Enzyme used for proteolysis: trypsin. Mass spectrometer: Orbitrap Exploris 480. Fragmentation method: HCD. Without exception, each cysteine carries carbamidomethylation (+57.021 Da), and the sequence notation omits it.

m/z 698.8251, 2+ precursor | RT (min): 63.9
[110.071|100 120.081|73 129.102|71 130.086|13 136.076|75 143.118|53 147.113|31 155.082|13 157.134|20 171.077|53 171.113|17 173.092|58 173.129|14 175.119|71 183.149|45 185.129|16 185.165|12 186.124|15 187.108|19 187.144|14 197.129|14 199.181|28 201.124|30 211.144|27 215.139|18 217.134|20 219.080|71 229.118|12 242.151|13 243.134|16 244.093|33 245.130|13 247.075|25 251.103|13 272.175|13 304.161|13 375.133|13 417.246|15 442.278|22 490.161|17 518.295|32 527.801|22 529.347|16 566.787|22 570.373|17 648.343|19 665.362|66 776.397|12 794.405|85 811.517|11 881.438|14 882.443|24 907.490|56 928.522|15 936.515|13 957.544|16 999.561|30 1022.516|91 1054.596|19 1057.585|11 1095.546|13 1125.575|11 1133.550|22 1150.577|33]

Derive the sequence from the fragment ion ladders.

The precursor, m/z 698.8251 with charge state 2+, has neutral mass 1395.636 Da.

y ladder (C-terminus first), start = water + proton (19.018):
y1 175.119: +156.101 = R
y2 304.161: +129.042 = E
y3 417.246: +113.085 = L/I
y4 518.295: +101.049 = T
y5 665.362: +147.067 = F
y6 794.405: +129.043 = E
y7 907.490: +113.085 = L/I
y8 1022.516: +115.026 = D
y9 1150.577: +128.061 = Q
Interval from the last y ion to the full peptide (MH+): 246.07 = a gap (could be D + M, in either order)

Series: b; read from: N-terminus; start: a proton (1.007):
b2 247.075: +246.068 = a gap (could be D + M, in either order)
b3 375.133: +128.058 = Q
b4 490.161: +115.028 = D

What the steps support is <gap 246.068>QDLEFTLER; they leave the rest open. L is written for L/I.

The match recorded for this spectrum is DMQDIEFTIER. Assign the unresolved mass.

The gap of 246.068 is DM, calculated 246.067.
Total: 1395.634 Da calculated, 1395.636 Da from the precursor.

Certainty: 0.99
Peak assignments:
y1 175.12
y2 304.16
y3 417.25
y4 518.30
y5 665.36
y6 794.41
y7 907.49
y8 1022.52
y9 1150.58
b2 247.08
b3 375.13
b4 490.16
y6-H2O 776.40
y9-NH3 1133.55
y9-H2O++ 566.79
a2 219.08
immonium F 120.08